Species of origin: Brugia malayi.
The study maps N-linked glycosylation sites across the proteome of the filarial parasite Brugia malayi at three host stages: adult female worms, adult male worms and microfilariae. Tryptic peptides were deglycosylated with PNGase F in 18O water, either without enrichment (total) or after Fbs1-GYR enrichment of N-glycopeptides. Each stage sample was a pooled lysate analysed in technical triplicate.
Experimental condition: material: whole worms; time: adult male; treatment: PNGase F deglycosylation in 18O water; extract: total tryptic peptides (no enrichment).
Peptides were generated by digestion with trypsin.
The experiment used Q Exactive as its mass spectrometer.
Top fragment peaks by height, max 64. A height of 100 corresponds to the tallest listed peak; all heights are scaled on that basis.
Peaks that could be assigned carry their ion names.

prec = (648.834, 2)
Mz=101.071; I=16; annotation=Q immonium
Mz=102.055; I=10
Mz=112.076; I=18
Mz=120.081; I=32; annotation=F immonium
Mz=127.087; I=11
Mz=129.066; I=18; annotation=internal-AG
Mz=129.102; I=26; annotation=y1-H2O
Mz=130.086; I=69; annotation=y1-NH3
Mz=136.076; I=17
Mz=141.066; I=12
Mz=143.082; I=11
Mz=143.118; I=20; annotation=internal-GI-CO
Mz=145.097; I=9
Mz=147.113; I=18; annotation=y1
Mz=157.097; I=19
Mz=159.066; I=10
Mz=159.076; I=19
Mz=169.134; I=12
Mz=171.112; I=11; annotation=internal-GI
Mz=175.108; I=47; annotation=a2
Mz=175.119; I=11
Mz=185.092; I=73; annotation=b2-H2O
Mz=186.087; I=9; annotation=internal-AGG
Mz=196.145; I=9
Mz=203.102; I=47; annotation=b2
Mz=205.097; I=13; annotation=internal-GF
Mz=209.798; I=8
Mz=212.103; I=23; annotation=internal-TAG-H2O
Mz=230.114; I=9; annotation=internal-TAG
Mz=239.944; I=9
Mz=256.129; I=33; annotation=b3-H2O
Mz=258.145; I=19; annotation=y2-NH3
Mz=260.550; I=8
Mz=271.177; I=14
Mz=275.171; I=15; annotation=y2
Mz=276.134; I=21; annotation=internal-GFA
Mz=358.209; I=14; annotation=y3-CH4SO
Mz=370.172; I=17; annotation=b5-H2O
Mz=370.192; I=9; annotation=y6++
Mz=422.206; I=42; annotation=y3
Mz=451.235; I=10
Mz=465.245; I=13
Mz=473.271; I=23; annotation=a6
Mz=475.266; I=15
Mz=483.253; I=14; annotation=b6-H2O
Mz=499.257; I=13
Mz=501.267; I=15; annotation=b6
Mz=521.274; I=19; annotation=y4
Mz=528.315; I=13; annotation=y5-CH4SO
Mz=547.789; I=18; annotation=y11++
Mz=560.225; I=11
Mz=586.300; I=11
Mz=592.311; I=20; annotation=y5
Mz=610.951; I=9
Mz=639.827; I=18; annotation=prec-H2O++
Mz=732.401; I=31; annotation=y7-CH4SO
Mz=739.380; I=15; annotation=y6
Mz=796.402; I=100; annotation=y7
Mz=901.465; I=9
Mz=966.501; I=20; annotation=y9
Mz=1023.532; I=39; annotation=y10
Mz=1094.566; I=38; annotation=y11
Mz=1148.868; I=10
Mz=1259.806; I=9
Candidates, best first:
#1 TTAGGIGFAVM(ox)QK, secure
PTMs: oxidation on M11; Molecular formula: C56H93N15O18S; Bond coverage: 10 of 12; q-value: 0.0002; Protein match: Calponin-homology (CH) domain-containing protein (Bma-cpn-3, A0A4E9FIT2); Organism: Brugia malayi; Residues whose order the peaks leave open: G5-I6